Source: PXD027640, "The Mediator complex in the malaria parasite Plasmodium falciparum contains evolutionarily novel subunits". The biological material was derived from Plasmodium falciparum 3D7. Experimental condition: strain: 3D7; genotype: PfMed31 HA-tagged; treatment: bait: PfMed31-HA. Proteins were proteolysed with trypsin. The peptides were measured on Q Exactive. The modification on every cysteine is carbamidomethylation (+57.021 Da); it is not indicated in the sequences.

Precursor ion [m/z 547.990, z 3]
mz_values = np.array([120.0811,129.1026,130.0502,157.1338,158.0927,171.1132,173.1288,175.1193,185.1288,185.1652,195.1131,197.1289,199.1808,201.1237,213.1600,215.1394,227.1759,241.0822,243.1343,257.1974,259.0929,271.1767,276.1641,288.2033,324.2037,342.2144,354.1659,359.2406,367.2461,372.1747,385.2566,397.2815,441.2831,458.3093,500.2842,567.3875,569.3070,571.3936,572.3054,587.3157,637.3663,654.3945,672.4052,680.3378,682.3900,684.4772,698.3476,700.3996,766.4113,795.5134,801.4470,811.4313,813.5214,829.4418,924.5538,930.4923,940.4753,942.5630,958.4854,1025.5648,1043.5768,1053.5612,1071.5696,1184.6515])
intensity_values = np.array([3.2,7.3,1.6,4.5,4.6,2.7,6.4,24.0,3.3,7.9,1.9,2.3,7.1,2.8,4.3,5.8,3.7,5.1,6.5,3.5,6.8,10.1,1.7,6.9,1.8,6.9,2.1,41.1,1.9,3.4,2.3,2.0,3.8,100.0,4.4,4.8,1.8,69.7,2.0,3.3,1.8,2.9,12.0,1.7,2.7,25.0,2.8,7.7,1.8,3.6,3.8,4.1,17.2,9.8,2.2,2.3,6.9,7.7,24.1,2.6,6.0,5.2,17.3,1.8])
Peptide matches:
1. KKQDSLEELIVAIR, confident
PTMs: none | Chemical formula: C72H128N20O23 | Monoisotopic mass: 1640.9461 Da | Matched intensity: 94% | Bond coverage: 12 of 13 | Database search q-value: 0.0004 | Species: Plasmodium falciparum | Order not fixed by the main ion series: none
Fragment matches:
129.1026 → b2²⁺
157.1338 → internal AI-CO
158.0927 → y1-NH3
171.1132 → internal VA
173.1288 → internal SL-CO
175.1193 → y1
185.1288 → internal AI
185.1652 → internal IV-CO
199.1808 → internal LI-CO
201.1237 → internal SL
213.1600 → internal IV
215.1394 → internal LE-CO
227.1759 → internal LI
241.0822 → internal EE-H2O
243.1343 → internal LE
257.1974 → b2
259.0929 → internal EE
271.1767 → y2-NH3
288.2033 → y2
342.2144 → y3-NH3
354.1659 → internal LEE-H2O
359.2406 → y3
367.2461 → b3-H2O
372.1747 → internal LEE
385.2566 → b3
397.2815 → internal LIVA
441.2831 → y4-NH3
458.3093 → y4
500.2842 → b4
569.3070 → b5-H2O
571.3936 → y5
587.3157 → b5
672.4052 → a6
682.3900 → b6-H2O
684.4772 → y6
700.3996 → b6
795.5134 → y7-H2O
801.4470 → a7
811.4313 → b7-H2O
813.5214 → y7
829.4418 → b7
924.5538 → y8-H2O
930.4923 → a8
940.4753 → b8-H2O
942.5630 → y8
958.4854 → b8
1043.5768 → a9
1053.5612 → b9-H2O
1071.5696 → b9
1184.6515 → b10